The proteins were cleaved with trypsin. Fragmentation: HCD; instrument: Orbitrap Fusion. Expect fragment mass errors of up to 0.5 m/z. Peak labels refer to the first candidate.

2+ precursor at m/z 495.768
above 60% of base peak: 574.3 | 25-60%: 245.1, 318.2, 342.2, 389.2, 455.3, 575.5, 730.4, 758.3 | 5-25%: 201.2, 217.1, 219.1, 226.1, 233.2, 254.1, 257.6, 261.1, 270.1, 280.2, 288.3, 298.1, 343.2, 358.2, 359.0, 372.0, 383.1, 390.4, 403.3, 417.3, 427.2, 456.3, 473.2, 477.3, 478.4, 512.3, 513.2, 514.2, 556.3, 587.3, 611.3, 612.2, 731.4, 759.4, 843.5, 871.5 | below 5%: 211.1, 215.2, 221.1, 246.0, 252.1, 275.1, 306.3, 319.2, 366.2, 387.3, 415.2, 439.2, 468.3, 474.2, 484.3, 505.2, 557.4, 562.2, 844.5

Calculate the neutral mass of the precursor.
989.521 Da, calculated as (m/z − 1.00728) × 2.

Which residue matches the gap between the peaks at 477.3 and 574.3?
Delta = 97.0; match: proline (P) (residue mass 97.1).

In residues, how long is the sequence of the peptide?
Number of residues: 9.

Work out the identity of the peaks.
y5 at 574.3, y5 isotope at 575.5, b7 at 758.3, b3 at 318.2, y2 at 233.2, y4 at 477.3, b7 isotope at 759.4, b4 at 417.3, b5 at 514.2, y5-H2O at 556.3, b6 at 611.3, a8 at 843.5, b8 at 871.5, y2-H2O at 215.2, y5-H2O isotope at 557.4, b2 at 221.1

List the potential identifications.
YGPVPPFLT
Conf.: confident